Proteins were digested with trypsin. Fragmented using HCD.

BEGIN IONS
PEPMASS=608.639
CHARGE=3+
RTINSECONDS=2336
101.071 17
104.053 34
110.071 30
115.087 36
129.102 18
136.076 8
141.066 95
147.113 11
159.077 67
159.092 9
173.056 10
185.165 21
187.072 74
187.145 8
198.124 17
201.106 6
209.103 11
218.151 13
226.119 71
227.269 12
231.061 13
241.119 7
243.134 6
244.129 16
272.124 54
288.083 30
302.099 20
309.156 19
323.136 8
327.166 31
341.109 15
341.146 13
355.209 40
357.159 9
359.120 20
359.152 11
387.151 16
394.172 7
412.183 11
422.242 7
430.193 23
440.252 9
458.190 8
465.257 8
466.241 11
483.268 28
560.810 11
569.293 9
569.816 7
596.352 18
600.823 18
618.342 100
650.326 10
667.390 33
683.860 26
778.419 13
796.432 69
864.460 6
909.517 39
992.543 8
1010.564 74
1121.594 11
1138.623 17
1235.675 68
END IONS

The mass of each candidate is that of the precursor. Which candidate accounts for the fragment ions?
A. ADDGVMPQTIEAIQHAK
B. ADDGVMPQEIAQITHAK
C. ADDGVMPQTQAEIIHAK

Best fit: A
How many b and y ions match? 18 for A, 13 for B and 14 for C.

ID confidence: 99%
Ions assigned: y(11)++ (618.342), y(9) (1010.564), b(2) (187.072), int PQ (226.119), y(7) (796.432), y(11) (1235.675), a(2) (159.077), int DGV (272.124), y(3) (355.209), y(8) (909.517), imm M (104.053), y(6) (667.390), int PQT (327.166), imm H (110.071), int DDG (288.083), y(4) (483.268), y(12)++ (683.860), a(5) (430.193), b(3) (302.099), b(4) (359.120), int PQT-H2O (309.156), y(5) (596.352), y(1)-H2O (129.102), imm Q (101.071), int PQ-CO (198.124), y(10) (1138.623), int DDGV (387.151), b(4)-H2O (341.109), int DD (231.061), y(2) (218.151), y(7)-H2O (778.419), y(10)-H2O++ (560.810), int HA (209.103), y(4)-NH3 (466.241), y(1) (147.113), y(10)-NH3 (1121.594), int DG (173.056), int MPQ (357.159), int PQTIE (569.293), int PQTI (440.252), y(4)-H2O (465.257), b(5) (458.190), y(10)++ (569.816), int IE (243.134)